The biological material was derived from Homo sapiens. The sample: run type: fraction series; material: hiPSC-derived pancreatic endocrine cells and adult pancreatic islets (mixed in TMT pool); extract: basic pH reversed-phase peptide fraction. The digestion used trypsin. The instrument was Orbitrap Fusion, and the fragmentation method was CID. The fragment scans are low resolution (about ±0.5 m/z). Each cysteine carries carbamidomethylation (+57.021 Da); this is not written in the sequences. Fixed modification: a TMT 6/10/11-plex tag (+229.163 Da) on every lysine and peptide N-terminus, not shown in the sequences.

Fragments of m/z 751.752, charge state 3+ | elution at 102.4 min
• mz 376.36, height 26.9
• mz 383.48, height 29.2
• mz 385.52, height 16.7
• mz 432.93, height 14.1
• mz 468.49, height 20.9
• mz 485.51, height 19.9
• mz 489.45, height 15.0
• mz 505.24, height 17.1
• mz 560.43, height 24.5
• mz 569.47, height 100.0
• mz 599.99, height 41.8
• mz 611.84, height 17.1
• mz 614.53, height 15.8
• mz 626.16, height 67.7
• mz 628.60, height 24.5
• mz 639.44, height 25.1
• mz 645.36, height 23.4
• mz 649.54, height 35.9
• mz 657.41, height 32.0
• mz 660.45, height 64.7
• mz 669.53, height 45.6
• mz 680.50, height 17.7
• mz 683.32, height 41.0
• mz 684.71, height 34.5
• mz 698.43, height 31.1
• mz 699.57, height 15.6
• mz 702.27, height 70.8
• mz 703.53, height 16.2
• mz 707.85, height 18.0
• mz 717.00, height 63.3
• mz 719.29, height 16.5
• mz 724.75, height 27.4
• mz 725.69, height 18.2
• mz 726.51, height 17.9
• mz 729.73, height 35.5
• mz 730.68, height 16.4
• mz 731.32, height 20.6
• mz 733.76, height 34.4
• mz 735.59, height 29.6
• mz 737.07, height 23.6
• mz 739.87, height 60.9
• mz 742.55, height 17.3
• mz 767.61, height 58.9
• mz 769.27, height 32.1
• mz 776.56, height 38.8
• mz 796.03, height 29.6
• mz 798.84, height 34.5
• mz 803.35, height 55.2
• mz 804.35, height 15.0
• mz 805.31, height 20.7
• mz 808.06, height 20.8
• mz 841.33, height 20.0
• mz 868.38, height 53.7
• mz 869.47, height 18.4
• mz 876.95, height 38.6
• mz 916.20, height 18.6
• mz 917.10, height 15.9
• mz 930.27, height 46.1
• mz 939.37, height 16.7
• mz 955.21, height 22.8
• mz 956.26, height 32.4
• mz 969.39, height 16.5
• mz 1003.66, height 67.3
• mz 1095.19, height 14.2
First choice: LVAN(+0.98)HVASDISLTGGSVVQR - 95%
Modifications: deamidation on N4; Intensity explained: 33%; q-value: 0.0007; Protein match: Protein sel-1 homolog 1 (SEL1L, Q9UBV2); Taxon: Homo sapiens; Observed mass: 2252.234 Da; Residues the ladder does not order: V2-H5, S8-D9, G15-S16, V17-R20
Matched peaks: b5++ 383.48 | b6++ 432.93 | b7++ 468.49 | b9++ 569.47 | b10++ 626.16 | y6 645.36 | b11++ 669.53 | y7 702.27 | b13++ 776.56 | b14-H2O++ 796.03 | y8 803.35 | y8 isotope 804.35 | b16++ 876.95 | y19++ 956.26 | y10 1003.66